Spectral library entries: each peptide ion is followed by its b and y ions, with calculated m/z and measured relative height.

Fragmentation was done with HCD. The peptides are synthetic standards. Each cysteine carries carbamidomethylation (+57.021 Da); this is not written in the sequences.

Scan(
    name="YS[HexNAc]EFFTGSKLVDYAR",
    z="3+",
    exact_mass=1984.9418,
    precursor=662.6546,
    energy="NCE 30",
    mz_array=[175.119, 409.219, 524.246, 555.301, 623.315, 628.835, 702.370, 736.399, 766.891, 864.494, 951.526, 1008.547, 1109.595, 1256.663],
    intensity_array=[330, 700, 110, 130, 180, 600, 830, 410, 1000, 120, 170, 830, 810, 500],
    ion=["y1", "y3", "y4", "y10++", "y5", "y11++", "y12++", "y6", "y13++", "y7", "y8", "y9", "y10", "y11"]
)

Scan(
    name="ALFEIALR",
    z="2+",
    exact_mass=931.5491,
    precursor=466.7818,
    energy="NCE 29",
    mz_array=[175.119, 185.128, 288.203, 332.197, 359.240, 374.721, 461.239, 472.324, 601.367, 748.435, 861.519],
    intensity_array=[60, 280, 40, 40, 190, 100, 40, 490, 470, 1000, 20],
    ion=["y1", "b2", "y2", "b3", "y3", "y6++", "b4", "y4", "y5", "y6", "y7"]
)

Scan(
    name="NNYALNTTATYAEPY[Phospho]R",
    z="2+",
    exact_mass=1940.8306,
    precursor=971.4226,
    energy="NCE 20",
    mz_array=[229.093, 392.156, 463.194, 515.201, 576.278, 644.244, 715.281, 857.380, 878.344, 979.392, 1050.429, 1151.477, 1252.525, 1298.601, 1366.568, 1427.644, 1479.652],
    intensity_array=[110, 170, 360, 1000, 110, 140, 270, 90, 150, 260, 280, 210, 150, 110, 390, 350, 130],
    ion=["b2", "b3", "b4", "y3", "b5", "y4", "y5", "y14++", "y6", "y7", "y8", "y9", "y10", "b12", "y11", "b13", "y12"]
)

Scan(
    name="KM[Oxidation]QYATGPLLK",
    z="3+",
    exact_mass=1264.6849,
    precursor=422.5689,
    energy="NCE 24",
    mz_array=[147.113, 235.670, 260.197, 264.181, 276.138, 284.133, 314.705, 319.652, 370.176, 373.281, 404.196, 470.334, 527.355, 560.297, 567.260, 628.403, 638.297, 699.440, 796.366],
    intensity_array=[90, 70, 80, 50, 20, 60, 100, 60, 60, 30, 260, 260, 370, 30, 490, 1000, 150, 110, 20],
    ion=["y1", "y4++", "y2", "y5++", "b2", "b4++", "y6++", "b5++", "b6++", "y3", "b3", "y4", "y5", "b10++", "b4", "y6", "b5", "y7", "b7"]
)

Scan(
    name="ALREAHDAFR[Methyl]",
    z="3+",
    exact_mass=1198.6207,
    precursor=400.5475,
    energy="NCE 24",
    mz_array=[185.128, 189.135, 330.167, 336.203, 339.688, 341.230, 365.685, 397.201, 407.240, 430.206, 432.720, 470.272, 506.254, 508.257, 522.267, 541.309, 564.799, 659.326, 678.368],
    intensity_array=[20, 80, 240, 120, 480, 40, 250, 570, 460, 20, 100, 200, 20, 110, 1000, 340, 90, 40, 20],
    ion=["b2", "y1", "y5++", "y2", "b6++", "b3", "y6++", "b7++", "y3", "y7++", "b8++", "b4", "b9++", "y8++", "y4", "b5", "y9++", "y5", "b6"]
)

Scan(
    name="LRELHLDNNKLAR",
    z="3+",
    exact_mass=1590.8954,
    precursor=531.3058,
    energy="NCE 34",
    mz_array=[175.119, 244.171, 246.156, 270.192, 301.193, 325.193, 358.214, 359.240, 381.735, 399.235, 415.728, 439.248, 472.270, 487.335, 496.270, 512.319, 540.799, 553.291, 597.341, 601.378, 617.339, 649.378, 661.862, 673.881, 709.399, 715.421, 830.448, 877.489, 943.532, 991.532, 1105.575],
    intensity_array=[600, 20, 190, 60, 60, 910, 240, 440, 110, 180, 180, 730, 320, 310, 180, 480, 140, 100, 50, 230, 100, 1000, 30, 50, 40, 470, 630, 170, 230, 40, 20],
    ion=["y1", "y4++", "y2", "b2", "y5++", "b5++", "y6++", "y3", "b6++", "b3", "y7++", "b7++", "y8++", "y4", "b8++", "b4", "y9++", "b9++", "y10++", "y5", "b10++", "b5", "y11++", "b11++", "b12++", "y6", "y7", "b7", "y8", "b8", "b9"]
)

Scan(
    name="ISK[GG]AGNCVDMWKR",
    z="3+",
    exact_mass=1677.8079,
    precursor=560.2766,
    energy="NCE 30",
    mz_array=[175.119, 201.123, 303.214, 310.671, 343.185, 368.184, 417.718, 423.200, 443.261, 472.735, 489.293, 497.733, 514.298, 554.755, 571.320, 583.266, 618.784, 620.334, 685.363, 735.361, 739.853, 783.369, 834.429, 845.393, 994.460, 1108.503, 1165.524, 1236.561],
    intensity_array=[250, 210, 110, 80, 30, 80, 40, 60, 80, 20, 220, 90, 50, 80, 20, 390, 790, 330, 50, 820, 490, 1000, 220, 90, 80, 30, 140, 180],
    ion=["y1", "b2", "y2", "y4++", "b6++", "y5++", "y6++", "b7++", "b3", "b8++", "y3", "y7++", "b4", "y8++", "b5", "y9++", "y10++", "y4", "b6", "y5", "y11++", "y12++", "y6", "b7", "y7", "y8", "y9", "y10"]
)

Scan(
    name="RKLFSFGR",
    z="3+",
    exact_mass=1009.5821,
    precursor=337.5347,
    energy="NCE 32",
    mz_array=[143.105, 175.119, 199.647, 232.140, 273.182, 285.203, 379.209, 398.287, 466.241, 545.356, 613.309, 632.388, 726.393],
    intensity_array=[20, 190, 60, 330, 20, 270, 490, 160, 1000, 20, 200, 20, 20],
    ion=["b2++", "y1", "b3++", "y2", "b4++", "b2", "y3", "b3", "y4", "b4", "y5", "b5", "y6"]
)

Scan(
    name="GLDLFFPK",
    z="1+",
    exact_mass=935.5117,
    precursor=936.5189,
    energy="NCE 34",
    mz_array=[147.113, 171.113, 244.166, 286.140, 391.234, 399.224, 538.302, 546.292, 651.386, 693.361, 766.413],
    intensity_array=[130, 40, 1000, 570, 650, 340, 160, 400, 190, 160, 40],
    ion=["y1", "b2", "y2", "b3", "y3", "b4", "y4", "b5", "y5", "b6", "y6"]
)

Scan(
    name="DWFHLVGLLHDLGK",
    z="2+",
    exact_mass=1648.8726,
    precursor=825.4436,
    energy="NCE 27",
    mz_array=[147.113, 204.134, 302.114, 317.218, 432.245, 449.182, 569.304, 586.241, 601.356, 667.338, 674.890, 682.388, 699.325, 723.880, 752.391, 767.930, 795.472, 798.393, 852.494, 855.415, 951.562, 968.499, 1064.646, 1081.583, 1201.705, 1218.642, 1333.669, 1348.774, 1446.753],
    intensity_array=[50, 140, 280, 320, 220, 80, 260, 500, 680, 330, 580, 200, 700, 250, 230, 460, 90, 550, 930, 160, 1000, 180, 540, 210, 280, 100, 160, 30, 80],
    ion=["y1", "y2", "b2", "y3", "y4", "b3", "y5", "b4", "y11++", "b11++", "y12++", "y6", "b5", "b12++", "b13++", "y13++", "y7", "b6", "y8", "b7", "y9", "b8", "y10", "b9", "y11", "b10", "b11", "y12", "b12"]
)

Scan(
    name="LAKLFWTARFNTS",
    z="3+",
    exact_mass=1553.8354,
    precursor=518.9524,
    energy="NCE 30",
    mz_array=[106.050, 185.128, 207.098, 313.223, 380.231, 426.307, 466.274, 544.324, 573.376, 617.858, 624.310, 674.880, 685.864, 695.347, 721.383, 725.404, 759.455, 796.395, 982.474],
    intensity_array=[1000, 570, 340, 300, 130, 640, 70, 170, 410, 140, 190, 800, 120, 740, 380, 160, 280, 880, 220],
    ion=["y1", "b2", "y2", "b3", "b6++", "b4", "b8++", "b9++", "b5", "b10++", "y5", "b11++", "y11++", "y6", "y12++", "b12++", "b6", "y7", "y8"]
)

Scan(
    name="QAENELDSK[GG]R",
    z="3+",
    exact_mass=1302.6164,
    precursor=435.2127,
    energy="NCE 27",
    mz_array=[175.119, 200.103, 252.648, 310.162, 329.146, 366.704, 417.257, 431.225, 443.188, 488.246, 504.289, 572.231, 619.316, 732.400, 861.442],
    intensity_array=[100, 20, 50, 90, 20, 50, 60, 20, 80, 90, 360, 220, 1000, 140, 20],
    ion=["y1", "b2", "y3++", "y4++", "b3", "y5++", "y2", "y6++", "b4", "y7++", "y3", "b5", "y4", "y5", "y6"]
)